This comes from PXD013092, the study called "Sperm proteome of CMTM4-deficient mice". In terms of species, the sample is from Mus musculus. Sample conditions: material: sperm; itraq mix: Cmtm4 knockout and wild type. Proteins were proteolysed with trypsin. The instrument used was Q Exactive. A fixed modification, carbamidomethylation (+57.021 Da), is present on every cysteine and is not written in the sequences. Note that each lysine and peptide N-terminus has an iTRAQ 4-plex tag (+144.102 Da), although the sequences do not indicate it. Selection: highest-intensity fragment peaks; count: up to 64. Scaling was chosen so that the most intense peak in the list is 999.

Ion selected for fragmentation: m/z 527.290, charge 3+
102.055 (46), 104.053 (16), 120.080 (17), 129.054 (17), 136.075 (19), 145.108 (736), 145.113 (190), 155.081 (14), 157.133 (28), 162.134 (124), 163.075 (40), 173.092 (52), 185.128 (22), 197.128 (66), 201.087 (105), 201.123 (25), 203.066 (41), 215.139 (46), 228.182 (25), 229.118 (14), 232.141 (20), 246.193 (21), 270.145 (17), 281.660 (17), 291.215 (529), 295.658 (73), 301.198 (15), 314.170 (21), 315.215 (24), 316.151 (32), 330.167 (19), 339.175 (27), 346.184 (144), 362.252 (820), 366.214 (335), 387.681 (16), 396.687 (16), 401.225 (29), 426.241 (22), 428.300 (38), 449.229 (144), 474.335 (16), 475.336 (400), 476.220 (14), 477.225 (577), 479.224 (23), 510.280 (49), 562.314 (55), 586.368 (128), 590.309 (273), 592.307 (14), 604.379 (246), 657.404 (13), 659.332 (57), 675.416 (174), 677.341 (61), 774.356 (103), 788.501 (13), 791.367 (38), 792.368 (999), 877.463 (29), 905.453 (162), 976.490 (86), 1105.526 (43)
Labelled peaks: 102.06 E immonium, 104.05 M immonium, 145.11 tag ion, 157.13 int. LA-CO, 173.09 int. AE-CO, 185.13 int. LA, 201.09 int. AE, 201.12 int. IS, 203.07 int. SD, 229.12 int. DL, 232.14 b1, 291.22 y1, 314.17 int. LAE, 316.15 int. ISD, 346.18 b2, 362.25 y2, 449.23 a3, 475.34 y3, 477.23 b3, 562.31 a4, 586.37 y4-H2O, 590.31 b4, 604.38 y4, 657.40 y5-H2O, 659.33 b5-H2O, 675.42 y5, 677.34 b5, 774.36 b6-H2O, 788.50 y6, 792.37 b6, 877.46 a7, 905.45 b7, 976.49 b8, 1105.53 b9
Suggested sequence: SNMISDLAELAK 0.99
Elemental formula: C62[13C]6H118N16[15N]2O22S | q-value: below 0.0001 | Source protein: Leucine-rich repeat-containing protein 23 (Lrrc23, O35125) | Protein positions: 251-262 | Taxon: Mus musculus | Measured neutral mass: 1578.848 Da | Stretches of unproven order: none